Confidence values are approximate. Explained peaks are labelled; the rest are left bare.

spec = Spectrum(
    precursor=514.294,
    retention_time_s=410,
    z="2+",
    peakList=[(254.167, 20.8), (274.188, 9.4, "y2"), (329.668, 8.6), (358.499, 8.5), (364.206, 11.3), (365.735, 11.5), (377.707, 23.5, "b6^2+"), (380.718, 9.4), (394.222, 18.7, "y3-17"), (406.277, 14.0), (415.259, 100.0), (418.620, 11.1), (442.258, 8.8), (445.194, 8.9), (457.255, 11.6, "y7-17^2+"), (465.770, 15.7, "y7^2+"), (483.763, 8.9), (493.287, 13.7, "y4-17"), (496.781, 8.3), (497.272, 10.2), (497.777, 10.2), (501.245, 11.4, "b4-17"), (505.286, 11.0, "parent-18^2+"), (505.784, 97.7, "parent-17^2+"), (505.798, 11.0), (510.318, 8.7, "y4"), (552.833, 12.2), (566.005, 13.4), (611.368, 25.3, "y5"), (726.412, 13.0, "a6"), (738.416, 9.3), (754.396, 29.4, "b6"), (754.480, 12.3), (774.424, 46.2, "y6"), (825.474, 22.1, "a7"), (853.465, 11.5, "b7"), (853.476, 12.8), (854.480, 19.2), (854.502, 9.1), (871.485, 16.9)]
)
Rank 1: PRYTVHVR [99%]
PTMs: none
Elemental formula: C46H74N16O11
Matched intensity: 50%
Taxon: Mus musculus

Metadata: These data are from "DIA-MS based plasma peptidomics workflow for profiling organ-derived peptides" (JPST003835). Source organism: Mus musculus. Sample details: material: liver; extract: endogenous peptide extract. Was there a digestion step? No, the peptides were measured without protease treatment. Measurements were performed with timsTOF HT as the instrument.